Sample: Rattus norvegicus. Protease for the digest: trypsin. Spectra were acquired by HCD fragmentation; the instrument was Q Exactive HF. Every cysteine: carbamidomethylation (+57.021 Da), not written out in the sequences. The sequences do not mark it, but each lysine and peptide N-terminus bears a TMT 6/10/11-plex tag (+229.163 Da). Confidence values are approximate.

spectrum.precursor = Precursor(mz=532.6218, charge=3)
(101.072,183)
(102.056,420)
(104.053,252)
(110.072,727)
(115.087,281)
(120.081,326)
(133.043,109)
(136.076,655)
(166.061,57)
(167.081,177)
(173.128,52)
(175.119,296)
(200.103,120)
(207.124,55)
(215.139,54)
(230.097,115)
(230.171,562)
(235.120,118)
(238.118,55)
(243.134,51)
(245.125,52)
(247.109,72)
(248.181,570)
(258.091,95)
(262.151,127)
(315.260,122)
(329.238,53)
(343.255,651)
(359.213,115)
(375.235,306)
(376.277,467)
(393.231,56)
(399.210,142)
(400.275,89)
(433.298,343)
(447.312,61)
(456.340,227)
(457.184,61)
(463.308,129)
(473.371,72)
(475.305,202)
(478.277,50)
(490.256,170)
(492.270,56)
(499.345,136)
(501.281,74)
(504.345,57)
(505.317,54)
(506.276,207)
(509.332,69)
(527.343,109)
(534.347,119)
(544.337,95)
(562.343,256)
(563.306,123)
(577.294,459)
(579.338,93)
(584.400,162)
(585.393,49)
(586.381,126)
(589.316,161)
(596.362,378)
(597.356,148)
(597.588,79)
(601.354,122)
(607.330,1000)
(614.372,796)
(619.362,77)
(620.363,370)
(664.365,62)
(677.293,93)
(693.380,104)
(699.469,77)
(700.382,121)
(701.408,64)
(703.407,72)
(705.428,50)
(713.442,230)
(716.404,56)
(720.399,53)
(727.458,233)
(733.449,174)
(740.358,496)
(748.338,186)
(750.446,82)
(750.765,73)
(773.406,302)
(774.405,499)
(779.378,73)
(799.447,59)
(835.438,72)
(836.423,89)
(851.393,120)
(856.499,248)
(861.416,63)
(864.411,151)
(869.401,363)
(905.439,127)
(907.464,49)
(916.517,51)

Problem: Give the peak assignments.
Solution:
y1 +R 175.119
y2 +S 262.151
y3 +L 375.235
y5 +SD 577.294
y6 +Y 740.358
y7 +E 869.401
b1 +L 343.255
b3 +PS 527.343
b4 +S 614.372
b5 +I 727.458
b6 +E 856.499
y2-NH3 245.125
y7-H2O 851.393
b3-H2O 509.332
b4-H2O 596.362
a1 315.260
a3 499.345
a4 586.381
immonium E 102.056
immonium Y 136.076
whole tag 230.171

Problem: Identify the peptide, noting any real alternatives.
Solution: LPSSIEYSDLSR
Confidence: 99%

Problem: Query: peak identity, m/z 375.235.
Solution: That peak, m/z 375.235, is y3: the last 3 residues (LSR), charge 1+.

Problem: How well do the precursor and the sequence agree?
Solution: The deviation from the calculated m/z of 532.6208 is +1.9 ppm.

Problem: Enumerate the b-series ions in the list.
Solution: b1, b3, b4, b5 and b6.

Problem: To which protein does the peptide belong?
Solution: Ubiquitin-protein ligase E3C (Ube3c, D3ZHB7), residues 219 to 230.